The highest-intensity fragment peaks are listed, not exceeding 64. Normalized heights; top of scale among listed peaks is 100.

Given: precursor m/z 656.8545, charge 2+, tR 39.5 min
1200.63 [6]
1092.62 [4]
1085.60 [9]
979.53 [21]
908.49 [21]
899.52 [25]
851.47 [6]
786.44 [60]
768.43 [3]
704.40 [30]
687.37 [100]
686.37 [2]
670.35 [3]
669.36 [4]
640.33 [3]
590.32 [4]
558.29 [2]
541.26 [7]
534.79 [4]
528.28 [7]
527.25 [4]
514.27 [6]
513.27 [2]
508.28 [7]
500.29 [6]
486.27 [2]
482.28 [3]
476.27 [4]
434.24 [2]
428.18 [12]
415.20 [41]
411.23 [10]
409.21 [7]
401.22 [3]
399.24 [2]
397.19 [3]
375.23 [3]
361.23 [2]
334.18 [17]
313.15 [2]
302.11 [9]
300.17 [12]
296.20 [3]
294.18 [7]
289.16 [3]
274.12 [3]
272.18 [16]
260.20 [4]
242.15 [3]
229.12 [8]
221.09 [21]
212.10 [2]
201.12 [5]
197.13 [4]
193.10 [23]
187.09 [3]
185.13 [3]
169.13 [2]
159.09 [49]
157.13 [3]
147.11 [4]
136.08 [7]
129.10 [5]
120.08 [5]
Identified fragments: 120.08: immonium F; 129.10: y1-H2O; 136.08: immonium Y; 147.11: y1; 157.13: LA-CO internal; 169.13: PV-CO internal; 185.13: LA internal; 193.10: a2; 197.13: PV internal; 221.09: b2; 242.15: LAG internal; 294.18: y2; 296.20: PVV internal; 334.18: b3; 401.22: GFPV internal; 409.21: y3; 411.23: PVVD internal; 508.28: y4; 558.29: PVVDF internal; 590.32: y5-NH3; 687.37: y6-NH3; 704.40: y6; 851.47: y7; 908.49: y8; 979.53: y9; 1092.62: y10
Proposed peptides:
1) GYLAGFPVVDFK (99%)
Elemental formula: C65H93N13O16 | Mass error: +6.2 ppm | Bond coverage: 9 of 11 | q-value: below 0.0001 | Protein: Elongation factor G (DVU_0881, Q72DP8) | Protein's organism: Nitratidesulfovibrio vulgaris | Precursor neutral mass: 1311.694 Da | Order taken from the database: G1-Y2, P7-V8

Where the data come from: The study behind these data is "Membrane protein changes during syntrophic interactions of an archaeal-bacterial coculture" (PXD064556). The study covers Nitratidesulfovibrio vulgaris str. Hildenborough and Methanococcus maripaludis S2. Conditions of this sample: material: whole cells; medium: CCMA medium, anaerobic, 37 °C; time: stationary phase. Enzyme used for proteolysis: trypsin. The instrument was Orbitrap Exploris 480, and the fragmentation method was HCD.